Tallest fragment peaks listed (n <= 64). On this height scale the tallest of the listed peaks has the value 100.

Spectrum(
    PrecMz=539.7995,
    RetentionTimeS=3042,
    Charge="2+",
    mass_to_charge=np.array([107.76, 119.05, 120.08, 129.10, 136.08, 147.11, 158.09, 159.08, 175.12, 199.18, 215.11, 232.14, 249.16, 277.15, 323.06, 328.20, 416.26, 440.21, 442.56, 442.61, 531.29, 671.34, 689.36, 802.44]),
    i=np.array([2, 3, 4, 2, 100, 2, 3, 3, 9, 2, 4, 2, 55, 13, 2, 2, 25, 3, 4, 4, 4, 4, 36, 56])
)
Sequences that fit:
- YILGTDALGR (50%)
- YLLGTDALGR (50%)
Explained peaks for the first candidate:
  136.08 Y immonium
  802.44 y8
  249.16 a2
  689.36 y7
  416.26 y4
  277.15 b2
  175.12 y1
  671.34 y7-H2O
  215.11 y2-NH3
  531.29 y5
  158.09 y1-NH3
  159.08 int. GT
  232.14 y2
  328.20 y3-NH3

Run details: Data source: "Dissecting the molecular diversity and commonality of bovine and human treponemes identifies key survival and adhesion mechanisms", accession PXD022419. Recorded for this sample: material: cell pellet. Digestion of the proteins employed trypsin. Acquired on Q Exactive.